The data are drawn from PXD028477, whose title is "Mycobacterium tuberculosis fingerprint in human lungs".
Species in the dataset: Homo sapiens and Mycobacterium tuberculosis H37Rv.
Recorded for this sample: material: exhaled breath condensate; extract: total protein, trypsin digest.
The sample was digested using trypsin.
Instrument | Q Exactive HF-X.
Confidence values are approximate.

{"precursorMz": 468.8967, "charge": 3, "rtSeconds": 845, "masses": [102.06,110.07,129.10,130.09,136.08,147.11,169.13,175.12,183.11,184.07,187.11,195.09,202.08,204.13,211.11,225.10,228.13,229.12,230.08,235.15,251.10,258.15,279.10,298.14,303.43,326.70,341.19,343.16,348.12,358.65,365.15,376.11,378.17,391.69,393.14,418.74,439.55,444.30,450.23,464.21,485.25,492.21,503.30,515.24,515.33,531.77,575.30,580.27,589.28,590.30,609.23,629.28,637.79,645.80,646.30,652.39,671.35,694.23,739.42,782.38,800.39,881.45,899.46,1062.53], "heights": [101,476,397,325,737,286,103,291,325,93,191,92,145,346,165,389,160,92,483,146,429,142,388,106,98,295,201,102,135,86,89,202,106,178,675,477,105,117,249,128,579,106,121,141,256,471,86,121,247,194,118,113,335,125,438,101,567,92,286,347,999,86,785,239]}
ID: INDYVEK[Carboxymethyl]GSHGK
Est. probability: 75%
Close rivals: none close
Matched peaks: 147.11: y1; 204.13: y2; 341.19: y3; 485.25: y5; 671.35: y6; 800.39: y7; 899.46: y8; 450.23: y8++; 1062.53: y9; 531.77: y9++; 589.28: y10++; 646.30: y11++; 228.13: b2; 343.16: b3; 129.10: y1-H2O; 130.09: y1-NH3; 187.11: y2-NH3; 782.38: y7-H2O; 391.69: y7-H2O++; 881.45: y8-H2O; 580.27: y10-H2O++; 637.79: y11-NH3++; 211.11: b2-NH3; 195.09: int(HG); 202.08: int(ND-CO); 225.10: int(SH); 229.12: int(VE); 230.08: int(ND); 251.10: int(DY-CO); 279.10: int(DY); 378.17: int(DYV); 393.14: int(NDY); 492.21: int(NDYV); 102.06: immonium E; 110.07: immonium H; 136.08: immonium Y